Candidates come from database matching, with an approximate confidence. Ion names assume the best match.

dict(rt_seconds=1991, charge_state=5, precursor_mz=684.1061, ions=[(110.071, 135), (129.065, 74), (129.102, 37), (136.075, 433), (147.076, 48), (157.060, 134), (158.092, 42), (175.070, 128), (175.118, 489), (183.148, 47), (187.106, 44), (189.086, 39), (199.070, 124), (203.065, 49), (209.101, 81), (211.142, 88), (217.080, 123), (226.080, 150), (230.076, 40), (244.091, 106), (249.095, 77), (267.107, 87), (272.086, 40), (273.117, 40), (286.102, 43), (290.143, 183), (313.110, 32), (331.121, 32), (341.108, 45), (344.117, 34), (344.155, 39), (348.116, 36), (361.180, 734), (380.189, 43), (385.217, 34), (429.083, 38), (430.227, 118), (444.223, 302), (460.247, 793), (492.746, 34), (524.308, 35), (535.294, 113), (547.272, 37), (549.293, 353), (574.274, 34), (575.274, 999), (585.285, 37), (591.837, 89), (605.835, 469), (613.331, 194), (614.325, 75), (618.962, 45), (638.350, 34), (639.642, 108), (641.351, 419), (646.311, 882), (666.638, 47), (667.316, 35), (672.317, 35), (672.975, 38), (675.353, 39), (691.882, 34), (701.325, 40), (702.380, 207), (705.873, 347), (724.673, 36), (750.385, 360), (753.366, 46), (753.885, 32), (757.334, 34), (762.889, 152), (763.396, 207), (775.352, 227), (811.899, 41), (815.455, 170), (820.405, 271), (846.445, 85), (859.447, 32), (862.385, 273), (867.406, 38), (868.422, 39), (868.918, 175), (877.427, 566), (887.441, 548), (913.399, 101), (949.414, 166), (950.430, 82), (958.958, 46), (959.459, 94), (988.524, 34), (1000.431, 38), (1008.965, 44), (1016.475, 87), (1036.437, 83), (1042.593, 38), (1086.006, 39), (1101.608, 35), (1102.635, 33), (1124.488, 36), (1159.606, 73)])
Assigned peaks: 575.27 [y5], 646.31 [y6], 460.25 [y4], 361.18 [y3], 877.43 [b15++], 887.44 [b7], 175.12 [y1], 605.84 [b10++], 136.08 [immonium Y], 641.35 [b11++], 750.39 [b6], 549.29 [b9++], 705.87 [b12++], 444.22 [b7++], 862.39 [y8], 820.41 [b14++], 775.35 [y7], 763.40 [b13++ isotope], 613.33 [b5], 290.14 [y2], 868.92 [b15-NH3++], 949.41 [y9], 762.89 [b13++], 226.08 [int. EN-H2O], 110.07 [immonium H], 157.06 [int. SS-H2O], 175.07 [int. SS], 199.07 [int. SE-H2O], 217.08 [int. SE], 639.64 [b16+++], 244.09 [int. EN], 959.46 [b16++ isotope], 211.14 [int. PL], 267.11 [int. EH], 1016.48 [b17++], 1036.44 [y10], 249.10 [int. EH-H2O], 203.07 [int. DS], 147.08 [int. SS-CO], 183.15 [int. PL-CO], 958.96 [b16++], 158.09 [y1-NH3], 811.90 [b14-NH3++], 230.08 [int. ND], 273.12 [y2-NH3], 868.42 [b15-H2O++], 189.09 [int. SE-CO], 344.16 [y3-NH3], 547.27 [b14+++], 585.29 [b15+++], 757.33 [y7-H2O], 638.35 [int. PLLAEN], 385.22 [b3], 492.75 [b8++], 344.12 [int. NDN], 859.45 [a7], 753.89 [b13-H2O++]
Top hit: LRDVEHHPLLAENDNYDSSSSSSSEADVADR as its M+1 isotope
Certainty: fairly confident
Molecular formula: C139H215N43O58; Monoisotopic mass: 3414.5196 Da; Matched intensity: 83%; Backbone bonds with an ion: 24 of 30; From protein: Palmitoyltransferase ZDHHC7 (ZDHHC7, Q9NXF8); Position in protein: 8-38; Taxon: Homo sapiens; Measured neutral mass: 3415.494 Da (M+1 peak)

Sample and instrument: Organism: Homo sapiens. The protease used was trypsin. Which fragmentation method? HCD.